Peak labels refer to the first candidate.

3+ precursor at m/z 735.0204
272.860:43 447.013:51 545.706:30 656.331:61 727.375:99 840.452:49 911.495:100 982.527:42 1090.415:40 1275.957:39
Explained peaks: 656.331 y5, 727.375 y6, 840.452 y7, 911.495 y8, 982.527 y9, 1090.415 b14-H2O
Suggested sequence: SGSGGGSQSMGASGLAALASQFFK - about even, 60%

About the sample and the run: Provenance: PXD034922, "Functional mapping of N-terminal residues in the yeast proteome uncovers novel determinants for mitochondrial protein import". Taxon: Saccharomyces cerevisiae. The study tests whether N-terminal acetyltransferases NatA, NatB and NatC bind translating ribosomes that make specific sets of proteins, especially mitochondrial precursors for NatC. Protein A-tagged catalytic subunits (Ard1p, Nat3p, Mak3p) were immunoprecipitated by selective translating ribosome affinity purification, with an untagged strain as control. Co-purified proteins were identified by label-free LC-MS/MS in two independent experiments. IgG affinity purification of protein A-tagged NAT subunits with ribosomes; overnight trypsin digestion; nanoLC C18 50 cm column, 98 min gradient; Q Exactive Plus, positive mode, Top20 data-dependent HCD. The sample: strain: BY4741; material: cells; genotype: ARD1-protein A tagged; treatment: bait Ard1p (NatA); extract: IgG affinity purification of translating ribosomes (sel-TRAP). Cleavage enzyme: trypsin. The technique used to fragment the peptides was HCD.